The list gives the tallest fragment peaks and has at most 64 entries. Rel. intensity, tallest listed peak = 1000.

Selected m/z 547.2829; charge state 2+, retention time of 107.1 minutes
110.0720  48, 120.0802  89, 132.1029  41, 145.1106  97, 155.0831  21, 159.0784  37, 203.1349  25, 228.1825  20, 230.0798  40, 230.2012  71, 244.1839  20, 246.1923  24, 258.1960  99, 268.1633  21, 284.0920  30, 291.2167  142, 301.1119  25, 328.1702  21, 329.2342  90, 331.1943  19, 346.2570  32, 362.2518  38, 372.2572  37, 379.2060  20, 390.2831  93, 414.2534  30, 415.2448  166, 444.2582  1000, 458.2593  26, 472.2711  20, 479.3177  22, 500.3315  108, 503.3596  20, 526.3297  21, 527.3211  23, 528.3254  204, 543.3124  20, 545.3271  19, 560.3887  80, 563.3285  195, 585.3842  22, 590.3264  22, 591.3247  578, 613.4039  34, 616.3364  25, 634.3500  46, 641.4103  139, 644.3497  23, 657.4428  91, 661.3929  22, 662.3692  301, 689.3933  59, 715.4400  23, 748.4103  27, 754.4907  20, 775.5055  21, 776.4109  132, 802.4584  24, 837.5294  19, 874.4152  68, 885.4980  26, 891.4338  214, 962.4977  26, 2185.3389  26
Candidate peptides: {"(+144.10)-LADFANDAL": "almost certain"}
Mods: an iTRAQ 4-plex tag on the N-terminus | Theoretical neutral mass: 1092.5573 Da | Intensity explained: 55% | Bond coverage: 8 of 8 | Neutral mass: 1092.551 Da | Stretches of unproven order: none
Ions assigned:
110.0720  48 <n/a>, 120.0802  89 <F immonium>, 132.1029  41 <y_1>, 145.1106  97 <cleaved tag>, 155.0831  21 <n/a>, 159.0784  37 <n/a>, 203.1349  25 <n/a>, 228.1825  20 <n/a>, 230.0798  40 <ND internal>, 230.2012  71 <a_1>, 244.1839  20 <n/a>, 246.1923  24 <n/a>, 258.1960  99 <b_1>, 268.1633  21 <n/a>, 284.0920  30 <n/a>, 291.2167  142 <n/a>, 301.1119  25 <n/a>, 328.1702  21 <n/a>, 329.2342  90 <b_2>, 331.1943  19 <n/a>, 346.2570  32 <n/a>, 362.2518  38 <n/a>, 372.2572  37 <n/a>, 379.2060  20 <n/a>, 390.2831  93 <n/a>, 414.2534  30 <n/a>, 415.2448  166 <n/a>, 444.2582  1000 <b_3>, 458.2593  26 <n/a>, 472.2711  20 <n/a>, 479.3177  22 <n/a>, 500.3315  108 <n/a>, 503.3596  20 <n/a>, 526.3297  21 <n/a>, 527.3211  23 <n/a>, 528.3254  204 <n/a>, 543.3124  20 <n/a>, 545.3271  19 <n/a>, 560.3887  80 <n/a>, 563.3285  195 <n/a>, 585.3842  22 <n/a>, 590.3264  22 <n/a>, 591.3247  578 <b_4>, 613.4039  34 <n/a>, 616.3364  25 <n/a>, 634.3500  46 <n/a>, 641.4103  139 <n/a>, 644.3497  23 <b_5-H2O>, 657.4428  91 <n/a>, 661.3929  22 <n/a>, 662.3692  301 <b_5>, 689.3933  59 <n/a>, 715.4400  23 <n/a>, 748.4103  27 <n/a>, 754.4907  20 <n/a>, 775.5055  21 <n/a>, 776.4109  132 <b_6>, 802.4584  24 <n/a>, 837.5294  19 <n/a>, 874.4152  68 <b_7-NH3>, 885.4980  26 <n/a>, 891.4338  214 <b_7>, 962.4977  26 <n/a>, 2185.3389  26 <n/a>

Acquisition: Sampled organism(s): Acidithiobacillus ferrooxidans ATCC 53993. Sample conditions: strain: ATCC 53993; material: cells; itraq mix: control (114), adapted to 100 mM CdSO4 (115), 60 min shock in 75 mM CdSO4 (116). Proteolysis was carried out with trypsin. The measurements were made on TripleTOF 5600.